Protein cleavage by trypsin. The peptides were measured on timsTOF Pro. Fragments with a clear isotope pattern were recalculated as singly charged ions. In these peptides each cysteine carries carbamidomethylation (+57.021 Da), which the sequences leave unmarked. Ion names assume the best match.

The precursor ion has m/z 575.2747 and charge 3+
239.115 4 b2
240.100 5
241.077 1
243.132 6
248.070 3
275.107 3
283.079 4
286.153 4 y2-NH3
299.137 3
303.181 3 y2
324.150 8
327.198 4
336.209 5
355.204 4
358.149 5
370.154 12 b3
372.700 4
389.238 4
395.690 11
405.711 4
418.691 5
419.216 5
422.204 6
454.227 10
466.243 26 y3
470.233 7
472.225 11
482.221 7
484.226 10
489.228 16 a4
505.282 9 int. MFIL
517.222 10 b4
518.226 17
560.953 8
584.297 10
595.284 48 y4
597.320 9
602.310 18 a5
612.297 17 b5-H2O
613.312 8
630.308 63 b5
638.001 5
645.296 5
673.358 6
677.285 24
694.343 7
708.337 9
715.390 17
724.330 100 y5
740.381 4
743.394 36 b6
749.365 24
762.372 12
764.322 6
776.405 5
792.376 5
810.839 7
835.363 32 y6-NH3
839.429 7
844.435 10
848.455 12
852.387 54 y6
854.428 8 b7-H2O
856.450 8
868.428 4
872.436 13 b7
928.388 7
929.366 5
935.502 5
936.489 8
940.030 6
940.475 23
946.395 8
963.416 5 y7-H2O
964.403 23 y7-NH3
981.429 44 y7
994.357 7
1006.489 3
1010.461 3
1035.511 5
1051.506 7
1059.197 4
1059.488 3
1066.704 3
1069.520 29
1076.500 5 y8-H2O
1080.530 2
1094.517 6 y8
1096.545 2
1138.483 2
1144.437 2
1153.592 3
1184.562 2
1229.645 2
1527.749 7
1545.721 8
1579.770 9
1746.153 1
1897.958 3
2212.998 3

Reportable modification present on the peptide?
No, there is none to report.

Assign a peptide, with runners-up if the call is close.
HTMFILEQEEYQR (99%)

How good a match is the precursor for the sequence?
The theoretical value, m/z 575.2751, yields a relative error of -0.7 ppm.